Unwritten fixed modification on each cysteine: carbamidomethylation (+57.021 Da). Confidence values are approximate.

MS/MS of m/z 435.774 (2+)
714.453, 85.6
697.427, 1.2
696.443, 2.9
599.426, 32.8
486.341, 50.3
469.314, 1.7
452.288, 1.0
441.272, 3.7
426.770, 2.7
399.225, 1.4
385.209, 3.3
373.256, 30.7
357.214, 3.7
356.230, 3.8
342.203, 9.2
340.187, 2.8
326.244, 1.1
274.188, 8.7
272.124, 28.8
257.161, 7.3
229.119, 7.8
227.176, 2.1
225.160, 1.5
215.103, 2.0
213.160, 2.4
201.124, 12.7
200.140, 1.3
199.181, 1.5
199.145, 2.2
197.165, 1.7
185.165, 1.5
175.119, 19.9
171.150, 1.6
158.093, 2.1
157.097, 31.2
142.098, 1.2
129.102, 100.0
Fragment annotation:
- a2, 129.102
- b2, 157.097
- y1-NH3, 158.093
- internal-VV-CO, 171.150
- y1, 175.119
- internal-LV-CO, 185.165
- internal-VV, 199.145
- internal-LL-CO, 199.181
- internal-DL-CO, 201.124
- internal-LV, 213.160
- internal-VD, 215.103
- internal-LL, 227.176
- internal-DL, 229.119
- y2-NH3, 257.161
- b3, 272.124
- y2, 274.188
- internal-LLV, 326.244
- internal-DLL, 342.203
- y3-NH3, 356.230
- a4, 357.214
- y3, 373.256
- b4, 385.209
- parent-H2O²⁺, 426.770
- internal-VDLL, 441.272
- y4-NH3, 469.314
- y4, 486.341
- y5, 599.426
- y6-NH3, 697.427
- y6, 714.453
Ranked matches:
1) GVDLLVVR - 0.99
Monoisotopic mass: 869.5335 Da; Bonds covered: 6 of 7; Observed mass: 869.533 Da; Order taken from the database: G1-V2

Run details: Species listed for the study: Sulfurospirillum multivorans and Sulfurospirillum cavolei NBRC 109482. Experimental condition: material: cells; extract: crude extract, short SDS gel cleanup. Protein cleavage by trypsin. Measured on Orbitrap Fusion (HCD).